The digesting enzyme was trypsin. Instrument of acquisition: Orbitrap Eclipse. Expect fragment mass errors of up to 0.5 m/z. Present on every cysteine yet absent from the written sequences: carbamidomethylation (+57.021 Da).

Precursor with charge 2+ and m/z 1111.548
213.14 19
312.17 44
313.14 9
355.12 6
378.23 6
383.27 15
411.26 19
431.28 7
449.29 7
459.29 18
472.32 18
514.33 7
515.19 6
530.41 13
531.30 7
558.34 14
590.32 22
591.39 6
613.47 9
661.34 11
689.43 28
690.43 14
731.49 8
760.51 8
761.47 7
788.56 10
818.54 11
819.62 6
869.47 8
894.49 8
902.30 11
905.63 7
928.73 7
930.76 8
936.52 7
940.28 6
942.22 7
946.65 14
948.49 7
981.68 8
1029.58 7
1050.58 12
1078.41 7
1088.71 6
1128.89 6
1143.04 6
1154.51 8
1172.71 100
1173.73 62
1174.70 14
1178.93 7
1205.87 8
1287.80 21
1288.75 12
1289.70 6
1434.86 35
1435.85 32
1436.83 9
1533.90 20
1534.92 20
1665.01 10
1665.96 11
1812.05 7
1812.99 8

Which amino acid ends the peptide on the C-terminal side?
The residue is arginine (R).

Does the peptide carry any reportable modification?
No reportable modification.

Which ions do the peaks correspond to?
1172.71: y11
1173.73: y11 isotope
312.17: b3
1434.86: y13
1435.85: y13 isotope
689.43: b6
1287.80: y12
1534.92: y14 isotope
1533.90: y14
411.26: b4
472.32: y4
383.27: a4
690.43: b6 isotope
558.34: b5
946.65: y9
530.41: a5
1050.58: b9
1288.75: y12 isotope
661.34: a6
818.54: y8
1665.96: y15 isotope
1665.01: y15
788.56: b7
1812.99: y16 isotope
760.51: a7
731.49: y7
1812.05: y16
928.73: y9-18
819.62: y8 isotope

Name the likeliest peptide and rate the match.
#1 VPDVFMVFDPEQSGTTPLSR - 99%

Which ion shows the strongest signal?
m/z 1172.71 corresponds to y11, i.e. the last 11 residues (PEQSGTTPLSR), charge 1+.

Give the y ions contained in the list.
y4, y7, y8, y9, y11, y12, y13, y14, y15 and y16.